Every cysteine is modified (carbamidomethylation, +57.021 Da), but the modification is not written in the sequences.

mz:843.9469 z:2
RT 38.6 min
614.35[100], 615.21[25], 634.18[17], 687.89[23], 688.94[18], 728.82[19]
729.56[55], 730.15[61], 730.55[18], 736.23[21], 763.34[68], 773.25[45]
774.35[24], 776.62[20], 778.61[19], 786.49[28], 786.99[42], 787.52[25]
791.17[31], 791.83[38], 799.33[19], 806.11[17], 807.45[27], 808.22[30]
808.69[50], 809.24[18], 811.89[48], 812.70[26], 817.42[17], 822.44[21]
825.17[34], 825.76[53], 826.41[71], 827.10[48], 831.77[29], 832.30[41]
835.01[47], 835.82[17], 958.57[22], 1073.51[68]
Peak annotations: {"614.35": "y5", "729.56": "y6 +D", "786.99": "y13^2", "958.57": "b9", "1073.51": "b10 +D", "835.01": "p-H2O^2", "615.21": "y5 isotope"}
Putative peptide: GGITECLKVDPDKVR
Assignment confidence: 90%
Chemical formula: C71H123N21O24S | Calculated mass: 1685.8771 Da | Bonds covered: 3 of 14 | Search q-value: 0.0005 | Precursor neutral mass: 1685.879 Da

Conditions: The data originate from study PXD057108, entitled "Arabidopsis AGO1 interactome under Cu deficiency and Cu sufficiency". The sample was prepared from Arabidopsis thaliana. The study searches for proteins interacting with ARGONAUTE 1 (AGO1) in Arabidopsis seedlings grown under copper deficiency or copper sufficiency. Twin-Strep-tagged AGO1 complexes from independent transgenic lines were affinity purified and identified by tandem MS, with a TST-GFP line as a control for nonspecific binding. The protease here was trypsin. Mass spectrometer Orbitrap Fusion, fragmentation CID. The fragment scans are low resolution (about ±0.5 m/z).